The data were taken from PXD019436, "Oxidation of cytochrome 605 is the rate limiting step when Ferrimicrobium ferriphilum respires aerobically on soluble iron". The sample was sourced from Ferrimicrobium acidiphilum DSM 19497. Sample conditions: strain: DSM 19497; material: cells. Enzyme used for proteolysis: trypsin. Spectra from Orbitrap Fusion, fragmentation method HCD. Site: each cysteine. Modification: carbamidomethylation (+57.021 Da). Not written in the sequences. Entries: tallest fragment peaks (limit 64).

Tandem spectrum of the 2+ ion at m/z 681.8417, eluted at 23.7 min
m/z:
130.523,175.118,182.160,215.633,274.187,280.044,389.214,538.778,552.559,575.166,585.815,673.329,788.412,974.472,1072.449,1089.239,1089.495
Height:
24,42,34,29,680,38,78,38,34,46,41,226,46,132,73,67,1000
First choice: RFIQENADDVR
Est. probability: 90%
Modifications: none
Formula: C57H91N19O20
Mass error: +0.1 ppm
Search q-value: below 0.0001
From protein: DNA topoisomerase (ATP-hydrolyzing) (gyrBR, A0A0D8FW09)
Position in protein: 628-638
Measured neutral mass: 1361.669 Da
What each peak is: 175.118 = y1, 274.187 = y2, 389.214 = y3, 673.329 = parent-17(2+), 788.412 = b6, 974.472 = b8, 1089.495 = b9